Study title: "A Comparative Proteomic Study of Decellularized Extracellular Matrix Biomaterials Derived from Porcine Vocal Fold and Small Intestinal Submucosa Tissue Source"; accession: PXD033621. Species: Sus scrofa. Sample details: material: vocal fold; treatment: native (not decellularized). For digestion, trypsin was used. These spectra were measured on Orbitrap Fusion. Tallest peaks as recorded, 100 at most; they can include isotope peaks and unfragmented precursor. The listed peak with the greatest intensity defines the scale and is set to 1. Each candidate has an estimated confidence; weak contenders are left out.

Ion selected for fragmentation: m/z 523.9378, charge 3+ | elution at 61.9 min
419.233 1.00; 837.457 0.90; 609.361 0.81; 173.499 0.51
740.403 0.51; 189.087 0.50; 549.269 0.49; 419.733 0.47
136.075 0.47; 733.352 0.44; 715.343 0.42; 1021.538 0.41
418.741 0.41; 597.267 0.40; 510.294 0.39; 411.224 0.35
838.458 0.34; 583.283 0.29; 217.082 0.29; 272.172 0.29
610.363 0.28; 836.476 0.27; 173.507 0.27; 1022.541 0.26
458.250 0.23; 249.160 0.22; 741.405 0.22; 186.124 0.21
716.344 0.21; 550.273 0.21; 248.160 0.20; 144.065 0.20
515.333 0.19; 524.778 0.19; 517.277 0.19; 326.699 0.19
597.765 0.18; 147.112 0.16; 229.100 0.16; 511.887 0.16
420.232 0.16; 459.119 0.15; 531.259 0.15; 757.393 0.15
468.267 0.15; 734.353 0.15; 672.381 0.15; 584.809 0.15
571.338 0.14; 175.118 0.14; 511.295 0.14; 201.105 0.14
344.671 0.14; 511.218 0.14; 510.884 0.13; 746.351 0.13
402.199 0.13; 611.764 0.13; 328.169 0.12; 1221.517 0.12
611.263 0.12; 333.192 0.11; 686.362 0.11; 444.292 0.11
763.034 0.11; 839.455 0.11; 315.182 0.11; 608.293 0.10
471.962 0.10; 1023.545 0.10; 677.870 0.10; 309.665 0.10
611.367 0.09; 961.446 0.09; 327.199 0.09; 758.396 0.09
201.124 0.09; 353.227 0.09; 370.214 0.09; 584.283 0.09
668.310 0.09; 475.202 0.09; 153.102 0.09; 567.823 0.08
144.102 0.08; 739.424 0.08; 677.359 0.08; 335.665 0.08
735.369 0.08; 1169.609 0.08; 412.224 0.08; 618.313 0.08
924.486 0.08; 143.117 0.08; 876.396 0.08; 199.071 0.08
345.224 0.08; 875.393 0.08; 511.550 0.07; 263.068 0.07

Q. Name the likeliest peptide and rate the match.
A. DTGKFPSPMVVYTK - 99%

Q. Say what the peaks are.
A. [(147.112, "y1"), (248.160, "y2"), (411.224, "y3"), (510.294, "y4"), (609.361, "y5"), (740.403, "y6"), (837.457, "y7"), (419.233, "y7^2+"), (924.486, "y8"), (1021.538, "y9"), (584.809, "y10^2+"), (677.359, "y12^2+"), (217.082, "b2"), (402.199, "b4"), (549.269, "b5"), (733.352, "b7"), (961.446, "b9"), (199.071, "b2-H2O"), (531.259, "b5-H2O"), (715.343, "b7-H2O"), (189.087, "a2"), (186.124, "int(GK)"), (201.105, "int(PM-CO)"), (229.100, "int(PM)"), (328.169, "int(PMV)"), (333.192, "int(GKF)"), (136.075, "Y immonium"), (412.224, "y3 iso1"), (419.733, "y7^2+ iso1"), (420.232, "y7^2+ iso2"), (511.295, "y4 iso1"), (550.273, "b5 iso1"), (610.363, "y5 iso1"), (611.367, "y5 iso2"), (716.344, "b7-H2O iso1"), (734.353, "b7 iso1"), (741.405, "y6 iso1"), (838.458, "y7 iso1"), (839.455, "y7 iso2"), (1022.541, "y9 iso1"), (1023.545, "y9 iso2")]